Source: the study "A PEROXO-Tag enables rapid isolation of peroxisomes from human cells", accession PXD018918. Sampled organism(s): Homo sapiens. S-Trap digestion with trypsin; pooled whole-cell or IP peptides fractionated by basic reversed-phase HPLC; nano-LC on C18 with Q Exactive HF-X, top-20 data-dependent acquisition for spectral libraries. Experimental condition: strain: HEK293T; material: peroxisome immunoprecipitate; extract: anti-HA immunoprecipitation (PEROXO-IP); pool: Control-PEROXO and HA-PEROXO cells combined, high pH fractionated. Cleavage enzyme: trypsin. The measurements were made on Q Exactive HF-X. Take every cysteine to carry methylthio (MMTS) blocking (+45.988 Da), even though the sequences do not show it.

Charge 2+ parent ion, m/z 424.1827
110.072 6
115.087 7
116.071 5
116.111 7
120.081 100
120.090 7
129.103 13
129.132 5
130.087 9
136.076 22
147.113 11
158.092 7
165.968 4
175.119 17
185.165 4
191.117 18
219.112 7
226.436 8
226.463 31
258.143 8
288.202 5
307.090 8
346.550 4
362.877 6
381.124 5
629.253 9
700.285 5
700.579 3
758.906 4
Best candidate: FAAAYCR - strong
Modifications: only the fixed ones
Chemical formula: C37H54N10O9S2
Calculated monoisotopic mass: 846.3517 Da
Intensity explained: 56%
Cleavages seen: 3 of 6
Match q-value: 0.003
Organism: Homo sapiens
Identified fragments: 120.081 imm F; 136.076 imm Y; 191.117 a2; 175.119 y1; 629.253 y5; 307.090 y2-NH3; 158.092 y1-NH3; 219.112 b2; 700.285 y6